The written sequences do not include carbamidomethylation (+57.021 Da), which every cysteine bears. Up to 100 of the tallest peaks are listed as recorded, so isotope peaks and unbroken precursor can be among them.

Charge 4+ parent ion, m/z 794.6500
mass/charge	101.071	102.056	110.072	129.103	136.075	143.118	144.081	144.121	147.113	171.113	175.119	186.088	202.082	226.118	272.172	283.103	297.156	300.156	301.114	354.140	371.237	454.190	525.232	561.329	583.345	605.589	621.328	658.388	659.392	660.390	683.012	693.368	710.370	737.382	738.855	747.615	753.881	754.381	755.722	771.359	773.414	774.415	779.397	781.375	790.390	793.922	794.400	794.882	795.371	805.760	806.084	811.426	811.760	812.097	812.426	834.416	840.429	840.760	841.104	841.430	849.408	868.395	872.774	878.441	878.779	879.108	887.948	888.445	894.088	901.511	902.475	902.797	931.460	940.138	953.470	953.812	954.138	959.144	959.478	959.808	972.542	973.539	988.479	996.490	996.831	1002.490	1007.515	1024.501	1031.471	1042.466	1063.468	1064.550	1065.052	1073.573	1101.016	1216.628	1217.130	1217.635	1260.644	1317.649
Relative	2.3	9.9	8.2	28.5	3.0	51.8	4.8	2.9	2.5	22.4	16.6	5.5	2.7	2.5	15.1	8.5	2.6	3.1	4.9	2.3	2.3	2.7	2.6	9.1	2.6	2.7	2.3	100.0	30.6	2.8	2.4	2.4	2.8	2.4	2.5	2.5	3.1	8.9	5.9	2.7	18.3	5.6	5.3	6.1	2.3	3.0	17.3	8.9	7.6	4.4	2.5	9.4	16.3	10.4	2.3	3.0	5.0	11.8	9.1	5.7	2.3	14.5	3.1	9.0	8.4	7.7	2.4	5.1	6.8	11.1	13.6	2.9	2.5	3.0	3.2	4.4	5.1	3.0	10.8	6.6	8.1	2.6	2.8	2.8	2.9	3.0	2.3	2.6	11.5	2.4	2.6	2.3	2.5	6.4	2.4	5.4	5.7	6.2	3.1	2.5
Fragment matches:
y1	175.119
y5	561.329
y6	658.388
y7	773.414
y8	901.511
y9	972.542
y10	1073.573
y19(2+)	1007.515
y23(2+)	1216.628
y23(3+)	811.426
y24(3+)	840.429
y25(2+)	1317.649
y28(3+)	959.478
b2	171.113
b3	300.156
b11(2+)	525.232
y12-NH3(2+)	621.328
y15-NH3(2+)	779.397
b5-NH3	454.190
b11-H2O	1031.471
a2	143.118
prec-NH3(4+)	790.390
int(NA)	186.088
int(EGN-H2O)	283.103
int(EGN)	301.114
Imm-Q	101.071
Imm-E	102.056
Imm-H	110.072
a2 iso1	144.121
y6 iso1	659.392
y6 iso2	660.390
y7 iso1	774.415
y23(3+) iso1	811.760
y23(3+) iso2	812.097
y23(3+) iso3	812.426
y24(3+) iso1	840.760
y28(3+) iso1	959.808
y9 iso1	973.539
y23(2+) iso1	1217.130
y23(2+) iso2	1217.635
Match: GLEGNAN[Deamidated]SPAHLRGPEQTSGQTAKDPSVSIR, probability 0.35; alternatively GLEGNANSPAHLRGPEQ[Deamidated]TSGQTAKDPSVSIR, probability 0.25; alternatively GLEGNANSPAHLRGPEQTSGQTAKDPSVSIR selected as M+1, probability 0.15; alternatively GLEGN[Deamidated]ANSPAHLRGPEQTSGQTAKDPSVSIR, probability 0.10
From protein: Biorientation of chromosomes in cell division protein 1-like 1 (BOD1L1, Q8NFC6)

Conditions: The sample under study is from Homo sapiens. The sample: material: peripheral blood mononuclear cells; treatment: untreated control; extract: nuclear proteins; method: Q Exactive LC-MS/MS. The peptides result from digestion with trypsin. For these spectra the fragmentation method was HCD.